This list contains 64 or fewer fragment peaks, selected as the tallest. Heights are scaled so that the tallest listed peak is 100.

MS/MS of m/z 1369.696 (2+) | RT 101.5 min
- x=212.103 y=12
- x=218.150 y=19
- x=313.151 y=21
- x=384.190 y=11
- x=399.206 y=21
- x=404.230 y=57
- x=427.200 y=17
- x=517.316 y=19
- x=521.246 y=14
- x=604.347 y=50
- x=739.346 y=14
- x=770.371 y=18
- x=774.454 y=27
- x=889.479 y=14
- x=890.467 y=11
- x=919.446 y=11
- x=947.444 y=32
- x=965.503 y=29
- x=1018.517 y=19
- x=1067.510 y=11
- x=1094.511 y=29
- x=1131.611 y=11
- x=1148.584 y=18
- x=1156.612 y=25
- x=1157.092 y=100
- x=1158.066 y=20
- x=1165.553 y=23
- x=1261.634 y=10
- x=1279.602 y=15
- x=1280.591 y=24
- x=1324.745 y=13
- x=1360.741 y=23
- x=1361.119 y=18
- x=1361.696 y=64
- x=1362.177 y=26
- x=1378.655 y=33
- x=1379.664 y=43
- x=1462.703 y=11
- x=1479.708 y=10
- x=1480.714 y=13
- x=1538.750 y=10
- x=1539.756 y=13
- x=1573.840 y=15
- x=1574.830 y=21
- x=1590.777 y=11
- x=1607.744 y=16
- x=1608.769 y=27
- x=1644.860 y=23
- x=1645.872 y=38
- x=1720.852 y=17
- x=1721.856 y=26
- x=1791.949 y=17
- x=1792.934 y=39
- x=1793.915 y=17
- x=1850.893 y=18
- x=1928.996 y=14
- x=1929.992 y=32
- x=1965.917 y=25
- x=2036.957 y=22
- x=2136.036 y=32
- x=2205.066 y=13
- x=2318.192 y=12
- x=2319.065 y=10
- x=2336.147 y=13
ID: C(pyrocam)LGIPNTAHFANVTQIEDAVSLWAK
Estimated probability: 55%
Other possibilities: none of these (45%)
What each peak is: 218.150 = y2, 313.151 = internal PNT, 384.190 = internal PNTA, 399.206 = a4, 404.230 = y3, 427.200 = b4, 517.316 = y4, 521.246 = internal PNTAH, 604.347 = y5, 739.346 = b7, 774.454 = y7, 889.479 = y8, 919.446 = a9, 947.444 = b9, 1018.517 = y9, 1094.511 = b10, 1131.611 = y10, 1165.553 = b11, 1279.602 = b12, 1378.655 = b13, 1379.664 = b13 iso1, 1462.703 = b14-17, 1479.708 = b14, 1480.714 = b14 iso1, 1573.840 = y14, 1574.830 = y14 iso1, 1607.744 = b15, 1644.860 = y15, 1645.872 = y15 iso1, 1720.852 = b16, 1721.856 = b16 iso1, 1791.949 = y16, 1928.996 = y17, 1929.992 = y17 iso1

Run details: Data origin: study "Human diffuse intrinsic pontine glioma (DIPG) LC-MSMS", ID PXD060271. The biological material was derived from Homo sapiens. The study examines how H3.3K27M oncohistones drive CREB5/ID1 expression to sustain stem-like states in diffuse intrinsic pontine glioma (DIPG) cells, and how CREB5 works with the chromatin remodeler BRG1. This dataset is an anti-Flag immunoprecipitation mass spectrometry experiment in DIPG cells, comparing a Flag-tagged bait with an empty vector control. Whole cell lysates pulled down with anti-Flag affinity gel; eluates run on SDS-PAGE, Coomassie-stained, all bands excised and in-gel digested; LC-MS/MS on Q Exactive HF; proteins searched against human UniProt at 1% FDR. The proteins underwent trypsin digestion. MS2 spectra: HCD, acquired on Q Exactive HF.